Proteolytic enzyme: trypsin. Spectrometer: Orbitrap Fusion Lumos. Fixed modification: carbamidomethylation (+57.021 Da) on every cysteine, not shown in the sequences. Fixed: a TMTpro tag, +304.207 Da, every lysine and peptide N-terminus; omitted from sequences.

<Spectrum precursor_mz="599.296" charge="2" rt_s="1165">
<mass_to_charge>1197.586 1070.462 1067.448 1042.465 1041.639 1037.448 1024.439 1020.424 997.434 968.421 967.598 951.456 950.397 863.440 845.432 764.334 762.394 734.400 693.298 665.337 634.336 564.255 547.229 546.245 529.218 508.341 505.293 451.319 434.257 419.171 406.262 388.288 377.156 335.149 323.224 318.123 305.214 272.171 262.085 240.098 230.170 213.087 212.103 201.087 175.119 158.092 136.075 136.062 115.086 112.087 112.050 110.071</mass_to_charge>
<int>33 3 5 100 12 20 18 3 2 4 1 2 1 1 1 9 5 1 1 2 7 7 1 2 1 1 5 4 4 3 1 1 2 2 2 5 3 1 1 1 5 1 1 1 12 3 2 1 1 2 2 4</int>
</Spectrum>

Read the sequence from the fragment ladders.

Neutral mass 1196.577 Da (precursor m/z 599.296, 2+).

y series, C-terminal residue first, counted from water plus a proton (19.018):
y1 175.119: +156.101 = R
y2 335.149: +160.030 = C(+57.02)
y4 564.255: +229.106 = a gap, perhaps Q + T
y5 693.298: +129.043 = E
y6 764.334: +71.036 = A
From the final y ion to the whole peptide (MH+): 433.25 = E with the terminal +304.21

b series from the N-terminal end, starting value H+ (1.007):
b1 434.257: +433.250 = E with the terminal +304.21
b2 505.293: +71.036 = A
b3 634.336: +129.043 = E
b4 762.394: +128.058 = Q
b5 863.440: +101.046 = T
The whole peptide (MH+ - H2O) lies 316.13 above the last b ion, matching a gap, perhaps C(+57.02) + R

The sequence assigned to this spectrum is EAEQTCR, and its computed mass is 1196.578 Da.

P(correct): 99%
Peaks accounted for:
mz,ion
112.087,R-17 immonium
158.092,y1-17
175.119,y1
305.214,cleaved tag
318.123,y2-17
335.149,y2
406.262,a1
419.171,y3-17
434.257,b1
505.293,b2
546.245,y4-18
547.229,y4-17
564.255,y4
634.336,b3
693.298,y5
734.400,a4
762.394,b4
764.334,y6
845.432,b5-18
863.440,b5
1197.586,prec